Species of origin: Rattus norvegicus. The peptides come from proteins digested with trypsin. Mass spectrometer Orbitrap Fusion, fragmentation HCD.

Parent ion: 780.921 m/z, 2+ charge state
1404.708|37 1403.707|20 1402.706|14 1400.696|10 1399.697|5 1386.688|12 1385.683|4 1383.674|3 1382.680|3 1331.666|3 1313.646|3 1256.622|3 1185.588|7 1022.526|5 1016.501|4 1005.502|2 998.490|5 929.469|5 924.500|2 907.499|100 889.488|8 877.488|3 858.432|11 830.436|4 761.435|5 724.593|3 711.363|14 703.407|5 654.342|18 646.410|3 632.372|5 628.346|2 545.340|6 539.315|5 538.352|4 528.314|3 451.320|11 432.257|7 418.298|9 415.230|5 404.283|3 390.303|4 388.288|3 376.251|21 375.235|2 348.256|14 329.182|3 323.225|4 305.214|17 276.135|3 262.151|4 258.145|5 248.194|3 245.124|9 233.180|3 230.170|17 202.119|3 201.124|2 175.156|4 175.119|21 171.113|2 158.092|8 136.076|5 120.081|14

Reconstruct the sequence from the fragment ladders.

The 2+ precursor at m/z 780.921 corresponds to a neutral mass of 1559.827 Da.

y series, C-terminal residue first, counted from water plus a proton (19.018):
y1 175.119: +156.101 = R
y2 262.151: +87.032 = S
y3 375.235: +113.084 = L/I
y4 432.257: +57.022 = G
y5 545.340: +113.083 = L/I
y6 632.372: +87.032 = S
y7 703.407: +71.035 = A
y9 907.499: +204.092 = possibly F + G (order not shown)
y10 1022.526: +115.027 = D
y11 1185.588: +163.062 = Y
Step from the last y ion to MH+: 375.25 = A with the terminal +304.21

b series, N-terminal residue first, counted from a proton (1.007):
b1 376.251: +375.244 = A with the terminal +304.21
b2 539.315: +163.064 = Y
b3 654.342: +115.027 = D
b4 711.363: +57.021 = G
b5 858.432: +147.069 = F
b6 929.469: +71.037 = A
b7 1016.501: +87.032 = S

Result: (+304.21)-AYDGFASIGISR, 1559.827 Da (calculated). Note that the steps do not separate L from I.

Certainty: high
Fragment assignments:
y9 907.50
b1 376.25
y1 175.12
b3 654.34
whole tag 305.21
immonium F 120.08
a1 348.26
b4 711.36
b5 858.43
y2-17 245.12
y1-17 158.09
y9-18 889.49
y4 432.26
y11 1185.59
y5 545.34
y10 1022.53
immonium Y 136.08
b7-18 998.49
y6 632.37
b6 929.47
internal SIG 258.15
b2 539.32
y7 703.41
y4-17 415.23
b7 1016.50
y2 262.15
a5 830.44
internal ASIG 329.18
y5-17 528.31
internal GFA 276.14
internal SI 201.12
internal IG 171.11
y10-17 1005.50
y3 375.24